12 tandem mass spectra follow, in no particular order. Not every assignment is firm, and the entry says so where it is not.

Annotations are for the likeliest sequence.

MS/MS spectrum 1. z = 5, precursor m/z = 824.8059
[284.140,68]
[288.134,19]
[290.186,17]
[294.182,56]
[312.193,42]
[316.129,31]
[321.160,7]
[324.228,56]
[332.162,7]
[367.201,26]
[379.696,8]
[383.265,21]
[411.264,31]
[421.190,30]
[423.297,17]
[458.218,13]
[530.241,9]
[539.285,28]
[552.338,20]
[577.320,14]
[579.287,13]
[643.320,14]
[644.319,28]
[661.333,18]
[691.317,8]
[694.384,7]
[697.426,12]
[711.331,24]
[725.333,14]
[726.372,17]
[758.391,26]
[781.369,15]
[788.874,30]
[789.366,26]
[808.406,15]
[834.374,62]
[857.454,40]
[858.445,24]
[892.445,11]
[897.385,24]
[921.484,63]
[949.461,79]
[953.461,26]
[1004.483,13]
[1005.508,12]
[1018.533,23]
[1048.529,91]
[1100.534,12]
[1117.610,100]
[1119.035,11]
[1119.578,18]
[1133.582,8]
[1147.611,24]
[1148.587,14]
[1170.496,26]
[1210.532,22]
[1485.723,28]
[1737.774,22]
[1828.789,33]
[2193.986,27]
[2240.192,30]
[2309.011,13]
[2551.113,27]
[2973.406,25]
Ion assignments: {"367.20": "y3 +YGK", "539.29": "y5 +AT", "711.33": "y7 +GD", "897.39": "y9 +GE", "1170.50": "y12 +SGE", "2193.99": "y22", "2309.01": "y23 +D", "2551.11": "y25 +EL", "2973.41": "y29", "644.32": "b6", "892.45": "b8 +FT", "949.46": "b9 +G", "1048.53": "b10 +V", "1147.61": "b11 +V", "324.23": "int PIL", "423.30": "int VPIL", "552.34": "int PILVE"}
Sequences that fit:
1. SKGEELFTGVVPILVELDGDVN[-17.0265]GHKFSVSGEGEGDATYGK (30%)

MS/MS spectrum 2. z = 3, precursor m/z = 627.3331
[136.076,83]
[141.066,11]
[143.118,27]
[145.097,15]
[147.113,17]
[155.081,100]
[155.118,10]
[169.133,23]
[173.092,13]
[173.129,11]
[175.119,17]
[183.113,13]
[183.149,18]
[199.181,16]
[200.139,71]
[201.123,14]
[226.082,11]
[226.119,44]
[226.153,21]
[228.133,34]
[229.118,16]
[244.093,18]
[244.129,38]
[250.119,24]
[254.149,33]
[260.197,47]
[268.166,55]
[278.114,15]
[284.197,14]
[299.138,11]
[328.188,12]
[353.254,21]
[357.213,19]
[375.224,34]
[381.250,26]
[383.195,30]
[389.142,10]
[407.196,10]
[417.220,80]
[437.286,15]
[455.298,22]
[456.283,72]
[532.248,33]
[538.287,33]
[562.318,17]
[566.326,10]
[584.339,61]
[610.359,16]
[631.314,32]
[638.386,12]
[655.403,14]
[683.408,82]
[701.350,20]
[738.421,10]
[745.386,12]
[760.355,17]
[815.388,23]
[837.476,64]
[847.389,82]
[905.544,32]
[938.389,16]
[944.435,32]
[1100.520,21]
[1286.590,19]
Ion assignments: {"260.20": "y2 +KL", "375.22": "y3 +D", "538.29": "y4 +Y", "701.35": "y5 +Y", "815.39": "y6 +N", "944.44": "y7 +E", "1100.52": "y9 +GV", "228.13": "b2 +[+57.0215]-GI", "455.30": "b4 +KV", "584.34": "b5 +E", "683.41": "b6 +V", "837.48": "b8 +PG", "357.21": "y3-H2O", "437.29": "b4-H2O", "566.33": "b5-H2O", "200.14": "a2", "254.15": "int VPG", "328.19": "int VEV", "383.20": "int EVPG", "456.28": "int KVEV", "136.08": "Y immonium"}
Sequences that fit:
1. [+57.0215]-GIKVEVPGVENYYDKL (70%)

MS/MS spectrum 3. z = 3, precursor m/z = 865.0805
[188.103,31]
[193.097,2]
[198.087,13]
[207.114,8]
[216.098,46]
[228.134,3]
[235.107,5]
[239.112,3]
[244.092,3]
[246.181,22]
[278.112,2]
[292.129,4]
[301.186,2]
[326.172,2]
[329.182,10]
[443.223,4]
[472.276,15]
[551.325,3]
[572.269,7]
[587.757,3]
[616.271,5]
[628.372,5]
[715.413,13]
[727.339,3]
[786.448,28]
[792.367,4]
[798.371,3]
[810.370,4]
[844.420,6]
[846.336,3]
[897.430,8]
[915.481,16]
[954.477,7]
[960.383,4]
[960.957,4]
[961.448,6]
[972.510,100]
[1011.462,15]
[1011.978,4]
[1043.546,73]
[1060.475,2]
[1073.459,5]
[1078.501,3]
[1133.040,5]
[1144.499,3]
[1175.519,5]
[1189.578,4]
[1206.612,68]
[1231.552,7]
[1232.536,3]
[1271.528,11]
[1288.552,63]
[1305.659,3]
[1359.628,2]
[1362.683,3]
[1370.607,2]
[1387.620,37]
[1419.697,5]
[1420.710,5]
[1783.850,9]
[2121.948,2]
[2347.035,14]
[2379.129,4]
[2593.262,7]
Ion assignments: {"246.18": "y2 +VK", "472.28": "y4 +PE", "628.37": "y5 +R", "715.41": "y6 +S", "786.45": "y7 +A", "915.48": "y8 +E", "972.51": "y9 +G", "1043.55": "y10 +A", "1206.61": "y11 +Y", "1305.66": "y12 +V", "1362.68": "y13 +G", "1419.70": "y14 +G", "1783.85": "y17 +SNY", "960.96": "y18++ +H", "1133.04": "y21++ +NET", "1189.58": "y22++ +I", "216.10": "b2 +[+57.0215]-SA", "329.18": "b3 +I", "443.22": "b4 +N", "572.27": "b5 +E", "810.37": "b7 +TH", "1011.46": "b9 +SN", "587.76": "b10++ +Y", "1231.55": "b11 +G", "616.27": "b11++", "1288.55": "b12 +G", "1387.62": "b13 +V", "2121.95": "b20", "198.09": "b2-H2O", "792.37": "b7-H2O", "1271.53": "b12-NH3", "1370.61": "b13-NH3", "188.10": "a2", "301.19": "a3", "1359.63": "a13", "207.11": "int YA-CO", "228.13": "int IN", "235.11": "int YA", "239.11": "int TH", "244.09": "int NE", "278.11": "int NY", "292.13": "int YAG", "326.17": "int PEV", "1420.71": "y14 M+1"}
Sequences that fit:
1. [+57.0215]-SAINETHSNYGGVYAGEASRPEVK (75%)

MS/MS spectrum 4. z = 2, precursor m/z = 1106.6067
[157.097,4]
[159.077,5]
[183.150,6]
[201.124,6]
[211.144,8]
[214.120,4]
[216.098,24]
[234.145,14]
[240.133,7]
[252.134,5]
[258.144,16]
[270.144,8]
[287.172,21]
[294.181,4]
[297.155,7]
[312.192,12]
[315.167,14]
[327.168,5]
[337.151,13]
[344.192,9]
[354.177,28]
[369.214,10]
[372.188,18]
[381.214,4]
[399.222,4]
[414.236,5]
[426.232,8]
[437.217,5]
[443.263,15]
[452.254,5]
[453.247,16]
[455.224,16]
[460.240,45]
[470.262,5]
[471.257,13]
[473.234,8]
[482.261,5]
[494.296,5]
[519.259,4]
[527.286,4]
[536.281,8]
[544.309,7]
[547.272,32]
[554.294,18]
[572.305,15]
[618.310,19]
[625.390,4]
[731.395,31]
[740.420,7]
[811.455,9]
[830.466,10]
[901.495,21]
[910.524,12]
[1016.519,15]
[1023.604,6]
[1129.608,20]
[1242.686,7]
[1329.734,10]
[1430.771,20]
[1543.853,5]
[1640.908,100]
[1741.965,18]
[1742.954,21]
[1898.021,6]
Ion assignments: {"234.15": "y2 +SK", "460.24": "y4 +PE", "547.27": "y5 +S", "618.31": "y6 +A", "731.40": "y7 +L", "830.47": "y8 +V", "901.50": "y9 +A", "1016.52": "y10 +D", "1129.61": "y11 +L", "1242.69": "y12 +I", "1329.73": "y13 +S", "1430.77": "y14 +T", "1543.85": "y15 +L", "1640.91": "y16 +P", "1741.97": "y17 +T", "1898.02": "y19 +GV", "159.08": "b2 +SA", "216.10": "b3 +G", "315.17": "b4 +V", "372.19": "b5 +G", "471.26": "b6 +V", "572.31": "b7 +T", "297.16": "b4-H2O", "354.18": "b5-H2O", "453.25": "b6-H2O", "554.29": "b7-H2O", "287.17": "a4", "344.19": "a5", "443.26": "a6", "544.31": "a7", "157.10": "int GV", "183.15": "int PL-CO", "201.12": "int VT", "211.14": "int PL", "214.12": "int GVG", "240.13": "int GVT-H2O", "258.14": "int GVT", "294.18": "int TPL-H2O", "312.19": "int TPL", "369.21": "int LASP", "399.22": "int PLTS", "625.39": "int PLTSIL", "1742.95": "y17 M+1"}
Sequences that fit:
1. SAGVGVTPLTSILDAVLASPESK (99%)
Theoretical neutral mass: 2211.1998 Da
Error: -0.4 ppm
Matched intensity: 82%

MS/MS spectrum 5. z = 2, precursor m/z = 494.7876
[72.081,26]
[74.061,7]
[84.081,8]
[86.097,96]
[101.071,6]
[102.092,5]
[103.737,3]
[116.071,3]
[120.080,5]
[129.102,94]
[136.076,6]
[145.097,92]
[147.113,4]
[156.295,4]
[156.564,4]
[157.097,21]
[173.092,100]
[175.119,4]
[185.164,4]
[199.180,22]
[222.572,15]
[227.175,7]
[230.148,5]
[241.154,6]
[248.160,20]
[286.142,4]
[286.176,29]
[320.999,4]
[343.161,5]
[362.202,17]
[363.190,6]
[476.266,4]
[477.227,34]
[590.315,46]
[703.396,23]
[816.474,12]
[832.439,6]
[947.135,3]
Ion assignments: {"147.11": "y1 +K", "248.16": "y2 +T", "362.20": "y3 +N", "477.23": "y4 +N[+0.9840]", "590.32": "y5 +L", "703.40": "y6 +L", "816.47": "y7 +L", "173.09": "b2 +TA", "286.18": "b3 +L", "129.10": "y1-H2O", "230.15": "y2-H2O", "74.06": "a1", "145.10": "a2", "199.18": "int LL-CO", "227.18": "int LL", "343.16": "int LN[+0.9840]N", "84.08": "K-NH3 immonium", "86.10": "L/I immonium"}
Sequences that fit:
1. TALLLN[+0.9840]NTK (55%)
2. TALLLNN[+0.9840]TK (40%)
Protein: RRM domain-containing protein (BJF96_g6630, A0A2J8E3J2)
Location: 56-64

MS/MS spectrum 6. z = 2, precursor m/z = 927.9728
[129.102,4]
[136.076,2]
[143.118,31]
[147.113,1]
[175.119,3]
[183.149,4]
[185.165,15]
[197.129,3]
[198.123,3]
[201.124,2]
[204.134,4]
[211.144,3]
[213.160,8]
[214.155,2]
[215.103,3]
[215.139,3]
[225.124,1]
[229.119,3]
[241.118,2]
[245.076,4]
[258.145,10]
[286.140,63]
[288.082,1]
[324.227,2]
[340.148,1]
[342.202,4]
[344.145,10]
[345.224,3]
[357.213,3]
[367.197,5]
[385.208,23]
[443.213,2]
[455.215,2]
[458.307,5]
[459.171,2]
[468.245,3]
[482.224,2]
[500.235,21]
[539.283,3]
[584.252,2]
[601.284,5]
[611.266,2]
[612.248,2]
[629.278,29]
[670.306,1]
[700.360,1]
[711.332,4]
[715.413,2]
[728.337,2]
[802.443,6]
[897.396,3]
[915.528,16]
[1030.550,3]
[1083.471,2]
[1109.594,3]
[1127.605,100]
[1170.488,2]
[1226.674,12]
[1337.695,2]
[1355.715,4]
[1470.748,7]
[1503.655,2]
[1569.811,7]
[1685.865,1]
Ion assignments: {"175.12": "y1 +R", "345.22": "y3 +GI", "458.31": "y4 +L", "715.41": "y6 +QE", "802.44": "y7 +S", "915.53": "y8 +L", "1030.55": "y9 +D", "1127.61": "y10 +P", "1226.67": "y11 +V", "1355.72": "y12 +E", "1470.75": "y13 +D", "1569.81": "y14 +V", "286.14": "b2 +[+57.0215]-ID", "385.21": "b3 +V", "500.24": "b4 +D", "629.28": "b5 +E", "1109.59": "y10-H2O", "1337.70": "y12-H2O", "367.20": "b3-H2O", "482.22": "b4-H2O", "611.27": "b5-H2O", "143.12": "a1", "258.15": "a2", "357.21": "a3", "601.28": "a5", "197.13": "int VP", "201.12": "int LS", "215.10": "int DV", "229.12": "int EV", "245.08": "int DE", "344.15": "int VDE", "443.21": "int VDEV", "459.17": "int DVDE", "670.31": "int PDLSQE"}
Sequences that fit:
1. [+57.0215]-IDVDEVPDLSQELGIR (60%)
2. ID[+57.0215]VDEVPDLSQELGIR (10%)

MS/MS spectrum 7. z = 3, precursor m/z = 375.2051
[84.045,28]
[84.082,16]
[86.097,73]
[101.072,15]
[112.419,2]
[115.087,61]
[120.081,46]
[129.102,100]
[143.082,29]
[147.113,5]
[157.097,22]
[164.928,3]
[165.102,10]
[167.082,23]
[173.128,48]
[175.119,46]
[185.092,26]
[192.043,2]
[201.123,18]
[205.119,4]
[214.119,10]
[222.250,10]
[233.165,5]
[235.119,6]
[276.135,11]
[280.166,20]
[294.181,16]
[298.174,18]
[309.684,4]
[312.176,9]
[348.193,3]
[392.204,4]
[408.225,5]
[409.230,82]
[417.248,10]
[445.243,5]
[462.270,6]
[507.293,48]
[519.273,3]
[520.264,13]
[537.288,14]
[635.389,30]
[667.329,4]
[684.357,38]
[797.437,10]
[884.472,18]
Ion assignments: {"175.12": "y1 +R", "312.18": "y2 +H", "409.23": "y3 +P", "205.12": "y3++", "537.29": "y4 +Q", "684.36": "y5 +F", "797.44": "y6 +L", "884.47": "y7 +S", "143.08": "b2 +AA", "392.20": "y3-NH3", "520.26": "y4-NH3", "667.33": "y5-NH3", "115.09": "a2", "157.10": "int PS-CO", "167.08": "int PS-H2O", "173.13": "int SL-CO", "185.09": "int PS", "201.12": "int SL", "235.12": "int PH", "276.14": "int FQ", "280.17": "int PSL-H2O", "298.17": "int PSL", "348.19": "int SLF", "445.24": "int PSLF", "84.05": "Q-NH3 immonium", "86.10": "L/I immonium", "101.07": "Q immonium", "120.08": "F immonium"}
Sequences that fit:
1. AAPSLFQPHR (99%)
Theoretical neutral mass: 1122.5934 Da
Error: +0.0 ppm
Matched intensity: 71%
Protein: HpcH/HpaI aldolase/citrate lyase domain-containing protein (BJF96_g15, A0A2J8CHM9)
Location: 10-19

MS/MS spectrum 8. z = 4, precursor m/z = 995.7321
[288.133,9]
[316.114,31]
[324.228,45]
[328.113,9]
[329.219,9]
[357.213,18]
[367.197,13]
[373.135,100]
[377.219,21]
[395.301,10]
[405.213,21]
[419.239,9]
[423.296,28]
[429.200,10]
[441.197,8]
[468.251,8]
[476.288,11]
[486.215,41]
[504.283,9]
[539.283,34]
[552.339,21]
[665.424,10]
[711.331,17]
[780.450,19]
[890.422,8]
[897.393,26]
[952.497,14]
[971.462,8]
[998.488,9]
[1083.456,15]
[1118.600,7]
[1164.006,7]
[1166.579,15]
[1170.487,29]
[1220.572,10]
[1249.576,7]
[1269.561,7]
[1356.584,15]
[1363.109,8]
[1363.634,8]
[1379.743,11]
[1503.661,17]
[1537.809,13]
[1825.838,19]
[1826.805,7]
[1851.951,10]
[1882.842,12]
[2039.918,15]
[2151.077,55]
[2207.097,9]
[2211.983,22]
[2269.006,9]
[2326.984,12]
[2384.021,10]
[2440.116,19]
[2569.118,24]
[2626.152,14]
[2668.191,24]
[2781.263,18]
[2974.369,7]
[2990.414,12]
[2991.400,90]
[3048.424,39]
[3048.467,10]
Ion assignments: {"367.20": "y3 +YGK", "468.25": "y4 +T", "539.28": "y5 +A", "711.33": "y7 +GD", "897.39": "y9 +GE", "1083.46": "y11 +GE", "1170.49": "y12 +S", "1269.56": "y13 +V", "1356.58": "y14 +S", "1503.66": "y15 +F", "1826.81": "y17 +HK[+58.0055]", "2211.98": "y21", "2269.01": "y22 +G", "2384.02": "y23 +D", "2626.15": "y25 +EL", "1363.11": "y26++ +V", "3048.42": "y29 +PIL", "316.11": "b3 +GEE", "429.20": "b4 +L", "324.23": "int PIL", "357.21": "int TGVV", "373.14": "int GEGE", "405.21": "int FTGV", "423.30": "int VPIL", "552.34": "int PILVE", "665.42": "int PILVEL"}
Sequences that fit:
1. GEELFTGVVPILVELDGDVNGHK[+58.0055]FSVSGEGEGDATYGK (60%)

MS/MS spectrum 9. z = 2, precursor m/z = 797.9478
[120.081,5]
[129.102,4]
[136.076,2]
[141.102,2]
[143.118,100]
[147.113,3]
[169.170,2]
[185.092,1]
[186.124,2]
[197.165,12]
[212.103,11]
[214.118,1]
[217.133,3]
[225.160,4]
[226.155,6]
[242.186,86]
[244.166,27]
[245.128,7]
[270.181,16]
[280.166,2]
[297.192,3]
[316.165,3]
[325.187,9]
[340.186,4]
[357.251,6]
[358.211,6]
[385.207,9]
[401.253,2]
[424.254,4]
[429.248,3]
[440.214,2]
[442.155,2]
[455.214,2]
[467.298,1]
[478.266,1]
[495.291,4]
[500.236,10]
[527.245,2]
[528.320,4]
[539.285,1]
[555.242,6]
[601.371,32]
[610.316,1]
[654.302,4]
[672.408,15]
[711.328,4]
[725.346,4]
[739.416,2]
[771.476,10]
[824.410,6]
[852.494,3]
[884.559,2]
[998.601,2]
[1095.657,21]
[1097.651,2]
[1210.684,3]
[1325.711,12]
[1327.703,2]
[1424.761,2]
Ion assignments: {"147.11": "y1 +K", "244.17": "y2 +P", "357.25": "y3 +L", "601.37": "y5 +PF", "672.41": "y6 +A", "771.48": "y7 +V", "884.56": "y8 +I", "998.60": "y9 +N", "1095.66": "y10 +P", "1210.68": "y11 +D", "1325.71": "y12 +D", "270.18": "b2 +[+57.0215]-LV", "385.21": "b3 +D", "500.24": "b4 +D", "711.33": "b6 +PN", "824.41": "b7 +I", "129.10": "y1-H2O", "226.16": "y2-H2O", "143.12": "a1", "242.19": "a2", "212.10": "int PN", "217.13": "int PF-CO", "245.13": "int PF", "316.17": "int APF", "325.19": "int PNI", "358.21": "int PFL", "424.25": "int PNIV", "429.25": "int APFL", "440.21": "int DPNI", "442.16": "int DDPN", "495.29": "int PNIVA", "120.08": "F immonium"}
Sequences that fit:
1. [+57.0215]-LVDDPNIVAPFLPK (75%)

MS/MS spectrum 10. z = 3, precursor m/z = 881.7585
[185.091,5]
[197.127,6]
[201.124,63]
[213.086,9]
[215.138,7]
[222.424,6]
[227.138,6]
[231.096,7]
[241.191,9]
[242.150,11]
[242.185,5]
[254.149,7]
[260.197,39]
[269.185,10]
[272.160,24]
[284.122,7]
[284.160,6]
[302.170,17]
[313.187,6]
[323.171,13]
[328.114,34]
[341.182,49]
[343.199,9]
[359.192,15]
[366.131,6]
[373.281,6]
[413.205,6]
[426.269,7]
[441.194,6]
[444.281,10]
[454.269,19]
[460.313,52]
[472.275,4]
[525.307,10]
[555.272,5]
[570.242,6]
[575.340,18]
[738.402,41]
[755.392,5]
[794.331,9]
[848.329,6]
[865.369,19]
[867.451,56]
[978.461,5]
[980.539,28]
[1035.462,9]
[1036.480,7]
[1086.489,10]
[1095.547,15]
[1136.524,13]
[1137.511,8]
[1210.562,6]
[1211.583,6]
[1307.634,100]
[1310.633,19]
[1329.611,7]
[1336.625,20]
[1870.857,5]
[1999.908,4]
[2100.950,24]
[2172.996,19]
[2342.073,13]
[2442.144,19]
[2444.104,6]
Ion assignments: {"260.20": "y2 +IK", "373.28": "y3 +I", "460.31": "y4 +S", "575.34": "y5 +D", "738.40": "y6 +Y", "867.45": "y7 +E", "980.54": "y8 +I", "1095.55": "y9 +D", "1307.63": "y11 +PD", "1870.86": "y16", "1999.91": "y17 +E", "2100.95": "y18 +T", "1086.49": "y19++ +A", "2342.07": "y21 +GL", "201.12": "b2 +SL", "302.17": "b3 +T", "359.19": "b4 +G", "472.28": "b5 +L", "1336.63": "b13", "242.19": "y2-H2O", "284.16": "b3-H2O", "341.18": "b4-H2O", "454.27": "b5-H2O", "525.31": "b6-H2O", "755.39": "b8-H2O", "444.28": "a5", "185.09": "int PD-CO", "197.13": "int LT-H2O", "213.09": "int PD", "215.14": "int LT", "231.10": "int TE", "242.15": "int LQ", "254.15": "int LTG-H2O", "272.16": "int LTG", "313.19": "int LQA", "328.11": "int PDD", "343.20": "int TGLA", "366.13": "int YDS", "441.19": "int PDDI", "570.24": "int PDDIE"}
Sequences that fit:
1. SLTGLATELQANDPDDIEYDSIIK with a sodium ion in place of a proton (+21.982 Da); the site is not settled (90%)

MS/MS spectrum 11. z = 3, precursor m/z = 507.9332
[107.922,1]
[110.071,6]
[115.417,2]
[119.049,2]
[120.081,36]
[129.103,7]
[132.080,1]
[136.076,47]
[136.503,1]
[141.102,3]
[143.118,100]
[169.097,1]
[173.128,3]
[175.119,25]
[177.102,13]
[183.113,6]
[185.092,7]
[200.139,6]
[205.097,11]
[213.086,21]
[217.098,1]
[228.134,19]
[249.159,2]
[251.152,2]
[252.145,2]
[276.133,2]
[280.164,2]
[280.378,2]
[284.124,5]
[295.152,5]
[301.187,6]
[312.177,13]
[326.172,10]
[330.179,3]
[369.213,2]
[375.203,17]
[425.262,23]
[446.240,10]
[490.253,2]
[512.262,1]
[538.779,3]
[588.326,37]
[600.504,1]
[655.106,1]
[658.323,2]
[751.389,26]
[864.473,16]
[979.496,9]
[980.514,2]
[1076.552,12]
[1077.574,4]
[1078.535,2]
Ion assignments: {"175.12": "y1 +R", "312.18": "y2 +H", "425.26": "y3 +L", "588.33": "y4 +Y", "751.39": "y5 +Y", "864.47": "y6 +L", "979.50": "y7 +D", "490.25": "y7++", "1076.55": "y8 +P", "538.78": "y8++", "228.13": "b2 +[+57.0215]-LG", "375.20": "b3 +F", "446.24": "b4 +A", "658.32": "b6 +PD", "295.15": "y2-NH3", "143.12": "a1", "200.14": "a2", "141.10": "int AP-CO", "169.10": "int AP", "177.10": "int GF-CO", "185.09": "int PD-CO", "205.10": "int GF", "213.09": "int PD", "251.15": "int LH", "276.13": "int GFA", "284.12": "int APD", "326.17": "int PDL", "110.07": "H immonium", "120.08": "F immonium", "136.08": "Y immonium"}
Sequences that fit:
1. [+57.0215]-LGFAPDLYYLHR (75%)

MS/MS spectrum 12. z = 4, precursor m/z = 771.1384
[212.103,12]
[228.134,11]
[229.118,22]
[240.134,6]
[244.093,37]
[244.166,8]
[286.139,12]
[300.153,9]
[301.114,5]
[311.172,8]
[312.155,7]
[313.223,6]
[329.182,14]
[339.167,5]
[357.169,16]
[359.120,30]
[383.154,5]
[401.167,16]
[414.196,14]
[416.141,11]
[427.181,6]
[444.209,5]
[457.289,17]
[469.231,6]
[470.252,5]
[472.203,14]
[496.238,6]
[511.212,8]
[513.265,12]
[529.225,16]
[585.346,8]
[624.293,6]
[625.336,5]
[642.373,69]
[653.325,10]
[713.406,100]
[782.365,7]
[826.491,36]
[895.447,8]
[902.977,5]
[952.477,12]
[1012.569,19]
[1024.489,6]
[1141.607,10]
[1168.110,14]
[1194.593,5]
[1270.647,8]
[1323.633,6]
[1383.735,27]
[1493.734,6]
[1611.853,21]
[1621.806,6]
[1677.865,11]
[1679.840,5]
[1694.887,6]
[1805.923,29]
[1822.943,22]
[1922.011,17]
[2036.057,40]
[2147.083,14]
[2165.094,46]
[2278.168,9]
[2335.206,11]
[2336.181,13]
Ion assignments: nothing assigned
Sequences that fit: unidentified

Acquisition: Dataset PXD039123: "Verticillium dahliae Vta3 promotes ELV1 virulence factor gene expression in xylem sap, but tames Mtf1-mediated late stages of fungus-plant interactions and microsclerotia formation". The biological material was derived from Verticillium dahliae JR2. Mycelium grown 5 days in potato dextrose medium; protein extraction, GFP-Trap agarose pull-down, chloroform-methanol extraction, trypsin digest with RapiGest, StageTip cleanup; nanoLC-MS/MS on Q Exactive HF (HCD), MaxQuant/Perseus label-free analysis. Cleaved with trypsin. The measurements were made on Q Exactive HF. Fragments with a clear isotope pattern were recalculated as singly charged ions.